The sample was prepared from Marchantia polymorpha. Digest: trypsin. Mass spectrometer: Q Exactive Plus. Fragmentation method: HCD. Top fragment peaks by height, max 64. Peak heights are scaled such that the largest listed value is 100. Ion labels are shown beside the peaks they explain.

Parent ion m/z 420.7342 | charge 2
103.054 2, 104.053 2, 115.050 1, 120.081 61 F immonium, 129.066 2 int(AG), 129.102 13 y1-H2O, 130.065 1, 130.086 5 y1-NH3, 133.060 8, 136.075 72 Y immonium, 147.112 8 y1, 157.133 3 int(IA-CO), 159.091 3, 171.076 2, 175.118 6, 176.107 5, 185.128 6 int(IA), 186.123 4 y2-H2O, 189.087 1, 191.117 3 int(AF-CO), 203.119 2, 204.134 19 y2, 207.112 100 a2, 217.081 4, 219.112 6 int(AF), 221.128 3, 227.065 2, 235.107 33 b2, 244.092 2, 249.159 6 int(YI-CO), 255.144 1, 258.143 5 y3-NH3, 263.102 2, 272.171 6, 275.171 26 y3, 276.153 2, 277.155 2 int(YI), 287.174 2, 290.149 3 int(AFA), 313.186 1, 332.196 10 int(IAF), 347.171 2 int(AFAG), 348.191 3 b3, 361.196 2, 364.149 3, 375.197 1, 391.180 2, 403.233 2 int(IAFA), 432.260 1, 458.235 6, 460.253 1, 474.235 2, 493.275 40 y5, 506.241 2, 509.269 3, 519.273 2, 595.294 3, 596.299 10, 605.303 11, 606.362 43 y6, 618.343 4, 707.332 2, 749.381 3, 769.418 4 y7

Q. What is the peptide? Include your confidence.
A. AYIAFAGK
Match probability: 0.99
Apparently also in the isolation window: FTDFMVKDEK [z=3] - 276.15 y2, 364.15 b3, 391.18 y3, 519.27 y4, 618.34 y5, 749.38 y6